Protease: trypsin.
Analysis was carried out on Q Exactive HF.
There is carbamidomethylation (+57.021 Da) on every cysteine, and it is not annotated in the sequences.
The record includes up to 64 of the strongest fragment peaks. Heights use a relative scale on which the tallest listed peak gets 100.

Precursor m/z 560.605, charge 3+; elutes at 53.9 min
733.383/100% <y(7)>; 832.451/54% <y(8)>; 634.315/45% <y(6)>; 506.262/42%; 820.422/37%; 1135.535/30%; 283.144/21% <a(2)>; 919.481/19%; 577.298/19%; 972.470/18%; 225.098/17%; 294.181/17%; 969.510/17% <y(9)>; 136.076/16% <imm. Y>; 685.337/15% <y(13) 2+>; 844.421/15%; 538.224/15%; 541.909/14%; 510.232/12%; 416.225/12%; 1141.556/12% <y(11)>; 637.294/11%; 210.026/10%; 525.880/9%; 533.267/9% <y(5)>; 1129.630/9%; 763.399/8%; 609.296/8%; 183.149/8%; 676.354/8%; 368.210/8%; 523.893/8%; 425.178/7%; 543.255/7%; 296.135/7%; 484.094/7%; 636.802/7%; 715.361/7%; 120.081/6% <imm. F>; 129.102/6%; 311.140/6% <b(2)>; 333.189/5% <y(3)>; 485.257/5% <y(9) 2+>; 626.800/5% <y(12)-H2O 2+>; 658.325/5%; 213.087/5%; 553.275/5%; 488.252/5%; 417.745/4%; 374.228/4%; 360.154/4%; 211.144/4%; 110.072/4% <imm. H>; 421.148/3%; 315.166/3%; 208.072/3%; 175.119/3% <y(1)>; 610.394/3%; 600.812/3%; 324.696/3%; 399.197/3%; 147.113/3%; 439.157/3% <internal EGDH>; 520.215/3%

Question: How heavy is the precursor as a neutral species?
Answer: It comes to 1678.793 Da, via (m/z − 1.00728) × 3.

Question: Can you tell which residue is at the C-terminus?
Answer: Arginine, i.e. R.

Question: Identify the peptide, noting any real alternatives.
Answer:
#1 YFVEGDHVVTAEASR: 99%

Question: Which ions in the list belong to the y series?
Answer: y1, y3, y5, y6, y7, y8, y9, y11 and y13.